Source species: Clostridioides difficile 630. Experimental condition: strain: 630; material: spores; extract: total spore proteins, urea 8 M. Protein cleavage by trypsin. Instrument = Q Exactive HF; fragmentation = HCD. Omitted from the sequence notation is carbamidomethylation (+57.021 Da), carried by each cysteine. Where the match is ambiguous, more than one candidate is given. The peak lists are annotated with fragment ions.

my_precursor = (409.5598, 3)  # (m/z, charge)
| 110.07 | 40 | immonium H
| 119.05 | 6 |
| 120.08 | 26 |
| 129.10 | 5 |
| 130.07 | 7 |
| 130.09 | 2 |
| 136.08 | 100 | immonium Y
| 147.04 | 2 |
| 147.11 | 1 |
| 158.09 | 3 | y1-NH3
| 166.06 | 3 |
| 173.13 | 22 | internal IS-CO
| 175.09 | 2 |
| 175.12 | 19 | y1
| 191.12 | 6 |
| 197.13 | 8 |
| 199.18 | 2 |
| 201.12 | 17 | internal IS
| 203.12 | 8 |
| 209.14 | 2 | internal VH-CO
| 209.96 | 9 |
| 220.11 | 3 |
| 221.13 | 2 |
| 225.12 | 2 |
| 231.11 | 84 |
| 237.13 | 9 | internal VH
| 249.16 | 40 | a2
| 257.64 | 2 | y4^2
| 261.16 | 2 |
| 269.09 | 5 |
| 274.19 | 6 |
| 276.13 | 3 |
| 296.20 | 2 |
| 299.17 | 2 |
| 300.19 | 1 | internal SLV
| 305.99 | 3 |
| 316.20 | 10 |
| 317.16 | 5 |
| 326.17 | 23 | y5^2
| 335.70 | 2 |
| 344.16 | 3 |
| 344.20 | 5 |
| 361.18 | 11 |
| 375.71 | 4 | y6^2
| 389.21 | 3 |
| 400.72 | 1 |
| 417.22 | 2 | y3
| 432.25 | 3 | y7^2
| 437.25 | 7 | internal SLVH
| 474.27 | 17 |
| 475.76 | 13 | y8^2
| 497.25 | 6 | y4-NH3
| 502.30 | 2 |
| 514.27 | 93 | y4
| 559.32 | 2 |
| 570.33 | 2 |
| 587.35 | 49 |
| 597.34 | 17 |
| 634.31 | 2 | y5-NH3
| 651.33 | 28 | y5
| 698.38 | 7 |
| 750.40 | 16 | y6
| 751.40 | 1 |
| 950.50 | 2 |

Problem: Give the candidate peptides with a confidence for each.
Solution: {"YISLVHPQNR": 0.99}

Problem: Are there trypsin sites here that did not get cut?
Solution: No site was missed.

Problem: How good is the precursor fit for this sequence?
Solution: That is an error of +0.7 ppm, since the calculated m/z is 409.5595.

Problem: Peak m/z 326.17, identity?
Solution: m/z 326.17 corresponds to y5^2, i.e. the last 5 residues (HPQNR), charge 2+.